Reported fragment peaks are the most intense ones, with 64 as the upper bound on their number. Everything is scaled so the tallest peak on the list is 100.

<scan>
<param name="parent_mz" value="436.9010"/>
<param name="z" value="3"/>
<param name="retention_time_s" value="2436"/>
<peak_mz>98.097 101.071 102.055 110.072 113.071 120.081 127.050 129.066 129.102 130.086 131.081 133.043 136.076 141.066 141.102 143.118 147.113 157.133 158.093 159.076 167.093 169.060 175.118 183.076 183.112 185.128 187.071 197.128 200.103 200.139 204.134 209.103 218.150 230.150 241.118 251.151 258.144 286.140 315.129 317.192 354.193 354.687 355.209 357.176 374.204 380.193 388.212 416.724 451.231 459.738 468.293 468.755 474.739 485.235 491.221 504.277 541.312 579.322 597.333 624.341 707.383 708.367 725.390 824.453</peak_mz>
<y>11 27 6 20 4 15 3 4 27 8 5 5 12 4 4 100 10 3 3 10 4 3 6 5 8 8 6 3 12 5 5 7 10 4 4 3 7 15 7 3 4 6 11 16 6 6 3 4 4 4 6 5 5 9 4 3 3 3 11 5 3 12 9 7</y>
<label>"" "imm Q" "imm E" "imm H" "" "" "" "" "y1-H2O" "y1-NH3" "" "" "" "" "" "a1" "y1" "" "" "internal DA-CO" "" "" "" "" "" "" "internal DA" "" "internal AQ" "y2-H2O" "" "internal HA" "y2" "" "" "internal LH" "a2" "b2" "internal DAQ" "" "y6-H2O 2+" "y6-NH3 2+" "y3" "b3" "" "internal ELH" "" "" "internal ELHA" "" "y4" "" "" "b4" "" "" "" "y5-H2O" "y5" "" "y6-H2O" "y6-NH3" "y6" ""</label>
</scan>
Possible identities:
- (cam)-LDAQVQELHAK	0.65
- LD(cam)AQVQELHAK	0.10
Same sequence; the site is what is uncertain.

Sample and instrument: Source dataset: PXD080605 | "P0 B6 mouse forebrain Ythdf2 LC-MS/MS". The material is from Mus musculus. Experimental condition: strain: C57BL/6; material: forebrain; time: postnatal day 0; genotype: Mettl14 conditional knockout (Nestin-Cre); treatment: Ythdf2 antibody pull-down; extract: co-immunoprecipitation, in-gel digest. The proteins underwent trypsin digestion. Instrument = Q Exactive Plus; fragmentation = HCD.